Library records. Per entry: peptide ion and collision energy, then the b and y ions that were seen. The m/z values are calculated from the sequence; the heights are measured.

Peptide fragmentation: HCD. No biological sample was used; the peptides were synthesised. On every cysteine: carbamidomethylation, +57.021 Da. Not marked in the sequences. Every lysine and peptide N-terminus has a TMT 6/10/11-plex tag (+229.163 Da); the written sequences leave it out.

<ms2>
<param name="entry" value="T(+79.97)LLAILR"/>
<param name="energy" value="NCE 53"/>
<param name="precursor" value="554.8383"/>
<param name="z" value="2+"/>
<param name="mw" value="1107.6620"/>
<x>175.119 288.203 401.287 411.184 472.324 524.268 585.408 637.352 698.492 708.389</x>
<rel>100.00 12.00 7.00 8.00 16.00 4.00 11.00 6.00 4.00 1.00</rel>
<annotation>"y1" "y2" "y3" "b1" "y4" "b2" "y5" "b3" "y6" "b4"</annotation>
</ms2>

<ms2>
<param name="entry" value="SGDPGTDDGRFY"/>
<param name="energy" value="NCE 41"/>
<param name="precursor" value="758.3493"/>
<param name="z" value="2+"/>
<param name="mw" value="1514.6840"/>
<x>182.081 317.202 329.150 374.224 485.251 489.251 542.272 594.278 643.325 657.299 744.373 772.326 859.399 873.374 930.395 974.426 1027.448 1031.448</x>
<rel>6.00 7.00 13.00 8.00 2.00 100.00 49.00 2.00 6.00 32.01 3.00 2.00 6.00 1.00 2.00 5.00 39.99 2.00</rel>
<annotation>"y1" "b1" "y2" "b2" "y3" "b3" "y4" "b10(2+)" "b5" "y5" "b6" "y6" "b7" "y7" "y8" "b8" "y9" "b9"</annotation>
</ms2>

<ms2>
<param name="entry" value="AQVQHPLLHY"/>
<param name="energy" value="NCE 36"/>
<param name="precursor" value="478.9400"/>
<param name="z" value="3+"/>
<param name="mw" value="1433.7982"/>
<x>182.081 301.207 319.140 321.684 397.230 429.266 432.224 445.756 502.298 528.334 558.840 627.369 642.361 656.393 779.420 793.452 1003.589 1116.673</x>
<rel>8.00 13.00 42.99 2.00 46.00 74.02 9.00 16.00 32.01 54.98 8.00 1.00 18.01 100.00 2.00 26.00 2.00 1.00</rel>
<annotation>"y1" "b1" "y2" "y5(2+)" "b5(2+)" "b2" "y3" "b6(2+)" "b7(2+)" "b3" "b8(2+)" "b9(2+)" "y5" "b4" "y6" "b5" "b7" "b8"</annotation>
</ms2>

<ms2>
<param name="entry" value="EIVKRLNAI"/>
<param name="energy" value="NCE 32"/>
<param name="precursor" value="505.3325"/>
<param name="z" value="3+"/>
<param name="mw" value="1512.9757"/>
<x>132.102 203.139 317.182 359.213 464.815 472.297 521.850 542.866 571.365 578.392 586.367 599.408</x>
<rel>28.98 26.10 2.90 42.04 100.00 59.42 50.73 13.05 7.24 69.58 5.80 5.80</rel>
<annotation>"y1" "y2" "y3" "b1" "b4(2+)" "b2" "y7(2+)" "b5(2+)" "b3" "y8(2+)" "y5" "b6(2+)"</annotation>
</ms2>

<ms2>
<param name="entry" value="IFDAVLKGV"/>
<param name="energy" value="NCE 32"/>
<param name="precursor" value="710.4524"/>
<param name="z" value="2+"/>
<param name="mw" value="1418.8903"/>
<x>343.254 490.323 532.366 605.350 623.402 645.450 651.913 676.387 744.518 775.455 815.555 888.539 930.582 1077.651</x>
<rel>66.99 20.00 29.00 100.00 87.01 28.00 27.00 18.99 15.00 28.00 73.00 16.00 17.00 40.99</rel>
<annotation>"b1" "b2" "y3" "b3" "b7(2+)" "y4" "b8(2+)" "b4" "y5" "b5" "y6" "b6" "y7" "y8"</annotation>
</ms2>

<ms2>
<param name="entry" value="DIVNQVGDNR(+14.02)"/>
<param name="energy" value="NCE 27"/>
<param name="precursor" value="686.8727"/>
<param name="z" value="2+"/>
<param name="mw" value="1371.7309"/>
<x>189.135 303.178 345.197 458.281 475.226 557.350 574.294 671.393 702.353 799.451 816.396 898.520 915.464 1028.548 1070.568 1184.611</x>
<rel>8.00 100.00 16.00 12.00 4.00 11.00 3.00 5.00 2.00 6.00 5.00 6.00 5.00 5.00 28.00 2.00</rel>
<annotation>"y1" "y2" "b1" "b2" "y4" "b3" "y5" "b4" "y6" "b5" "y7" "b6" "y8" "y9" "b8" "b9"</annotation>
</ms2>

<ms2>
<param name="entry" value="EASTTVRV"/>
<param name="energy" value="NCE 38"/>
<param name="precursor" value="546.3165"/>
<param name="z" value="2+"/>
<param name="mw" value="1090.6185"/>
<x>118.086 274.187 359.213 373.256 430.250 487.777 517.282 575.351 618.330 662.383 719.377 733.420 818.446</x>
<rel>5.00 10.00 42.99 5.00 23.00 75.98 29.00 8.00 38.99 20.00 100.00 49.00 38.99</rel>
<annotation>"y1" "y2" "b1" "y3" "b2" "b7(2+)" "b3" "y5" "b4" "y6" "b5" "y7" "b6"</annotation>
</ms2>

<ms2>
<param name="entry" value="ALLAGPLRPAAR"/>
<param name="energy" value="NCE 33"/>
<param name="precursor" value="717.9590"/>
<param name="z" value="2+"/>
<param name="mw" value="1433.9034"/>
<x>175.119 246.156 301.207 414.246 414.291 454.775 511.340 527.375 567.859 570.347 595.385 598.413 630.903 655.434 780.484 837.505 908.542 1021.672 1134.711 1189.762 1260.799</x>
<rel>77.00 7.00 83.01 70.02 81.01 10.00 43.99 100.00 14.00 5.00 7.00 68.02 47.00 45.00 11.00 30.00 34.01 47.00 17.00 6.00 50.00</rel>
<annotation>"y1" "y2" "b1" "y4" "b2" "y9(2+)" "b8(2+)" "b3" "y11(2+)" "y5" "b10(2+)" "b4" "b11(2+)" "b5" "y7" "y8" "y9" "b8" "y11" "b10" "b11"</annotation>
</ms2>